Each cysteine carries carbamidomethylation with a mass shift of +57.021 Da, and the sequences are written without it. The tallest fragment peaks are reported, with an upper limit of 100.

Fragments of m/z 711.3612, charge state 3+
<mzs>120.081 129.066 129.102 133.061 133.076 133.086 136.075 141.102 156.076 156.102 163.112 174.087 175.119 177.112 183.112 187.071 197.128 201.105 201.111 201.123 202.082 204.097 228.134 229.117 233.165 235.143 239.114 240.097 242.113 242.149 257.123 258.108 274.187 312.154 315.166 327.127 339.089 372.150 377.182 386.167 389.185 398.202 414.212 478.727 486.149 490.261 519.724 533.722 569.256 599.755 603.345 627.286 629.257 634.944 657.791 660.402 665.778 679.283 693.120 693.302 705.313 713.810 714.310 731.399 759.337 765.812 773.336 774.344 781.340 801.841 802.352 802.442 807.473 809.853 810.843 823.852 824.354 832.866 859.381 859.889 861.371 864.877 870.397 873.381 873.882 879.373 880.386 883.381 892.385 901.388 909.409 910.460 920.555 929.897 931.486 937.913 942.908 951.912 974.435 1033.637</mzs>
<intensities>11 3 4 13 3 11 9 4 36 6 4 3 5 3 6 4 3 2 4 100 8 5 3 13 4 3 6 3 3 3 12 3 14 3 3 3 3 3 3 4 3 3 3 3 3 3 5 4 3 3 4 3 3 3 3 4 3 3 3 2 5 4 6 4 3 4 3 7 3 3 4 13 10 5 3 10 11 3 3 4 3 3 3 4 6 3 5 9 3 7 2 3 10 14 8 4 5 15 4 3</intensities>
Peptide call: QM[Oxidation]IQEQISNLEAQITDVR
Estimated probability: 90%
Chemical formula: C88H150N26O33S
Precursor mass error: +1.8 ppm
Explained intensity: 11%
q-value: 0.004
Protein: Keratin, type I cytoskeletal 9 (KRT9, P35527)
Residues: 410-427
Measured neutral mass: 2131.062 Da
Ions assigned: [(175.119, "y1"), (274.187, "y2"), (389.185, "b3"), (490.261, "y4"), (603.345, "y5"), (629.257, "b5-NH3"), (731.399, "y6"), (774.344, "b6"), (802.442, "y7"), (870.397, "b7-NH3"), (910.460, "b8-CH4SO"), (931.486, "y8")]

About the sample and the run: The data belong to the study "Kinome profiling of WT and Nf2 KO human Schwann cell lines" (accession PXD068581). organism=Homo sapiens. The sample: strain: hTERT ipn02.3 2lambda Schwann cell line; material: cultured Schwann cells; genotype: NF2 knockout; clone: NF2 knockout clone 3; medium: DMEM with 10% fetal bovine serum; extract: multiplexed kinase inhibitor bead (MIB) enrichment. The protease used was trypsin. Fragmentation: HCD; instrument: Q Exactive HF.